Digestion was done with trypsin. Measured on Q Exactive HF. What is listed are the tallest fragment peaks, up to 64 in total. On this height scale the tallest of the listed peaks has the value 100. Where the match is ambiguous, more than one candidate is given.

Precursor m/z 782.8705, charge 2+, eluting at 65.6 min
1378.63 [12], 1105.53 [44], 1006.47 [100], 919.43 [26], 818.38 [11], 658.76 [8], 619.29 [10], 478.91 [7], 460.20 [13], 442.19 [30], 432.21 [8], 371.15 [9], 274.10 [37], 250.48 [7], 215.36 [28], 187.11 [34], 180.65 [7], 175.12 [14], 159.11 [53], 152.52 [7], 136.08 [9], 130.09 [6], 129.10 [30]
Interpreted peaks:
  129.10 y1-H2O
  130.09 y1-NH3
  159.11 a2
  187.11 b2
  274.10 int. SDA
  371.15 b4-H2O
  432.21 a5
  442.19 b5-H2O
  460.20 b5
  619.29 y5
  818.38 b9
  919.43 y8
  1006.47 y9
  1105.53 y10
  1378.63 y13
Candidate: SVSDAVSTAQDDLEK
Posterior probability: 0.90
Modifications: none
Calculated monoisotopic mass: 1563.7264 Da
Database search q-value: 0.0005
Stretches of unproven order: S1-V2, S3-A5, T8-A9, D11-K15